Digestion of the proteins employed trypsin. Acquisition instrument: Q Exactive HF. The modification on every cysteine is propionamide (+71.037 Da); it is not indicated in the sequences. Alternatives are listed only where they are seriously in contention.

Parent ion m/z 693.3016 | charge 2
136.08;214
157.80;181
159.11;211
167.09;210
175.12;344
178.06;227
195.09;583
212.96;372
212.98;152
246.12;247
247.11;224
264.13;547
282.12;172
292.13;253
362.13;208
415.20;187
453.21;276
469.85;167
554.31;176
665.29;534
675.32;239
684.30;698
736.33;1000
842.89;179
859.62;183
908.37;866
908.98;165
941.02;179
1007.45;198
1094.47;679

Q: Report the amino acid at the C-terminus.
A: Residue: arginine (R).

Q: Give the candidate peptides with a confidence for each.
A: QYSVGDAPDYDR
Certainty: 0.99

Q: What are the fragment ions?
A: [(175.12, "y1"), (453.21, "y3"), (665.29, "y5"), (736.33, "y6"), (908.37, "y8"), (1007.45, "y9"), (1094.47, "y10"), (292.13, "b2"), (362.13, "b3-17"), (264.13, "a2"), (684.30, "parent-18^2"), (136.08, "imm. Y")]

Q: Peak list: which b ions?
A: b2.

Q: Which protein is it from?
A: Glutathione S-transferase Mu 1 (GSTM1, Q9N0V4), residues 32 to 43; the same sequence is also encoded elsewhere (other genes: 2).

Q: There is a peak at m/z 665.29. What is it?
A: Ion: y5. m/z: 665.29. Corresponds to the last 5 residues (PDYDR), charge 1+.

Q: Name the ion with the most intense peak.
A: Peak m/z 736.33 -> y6: the last 6 residues (APDYDR), charge 1+.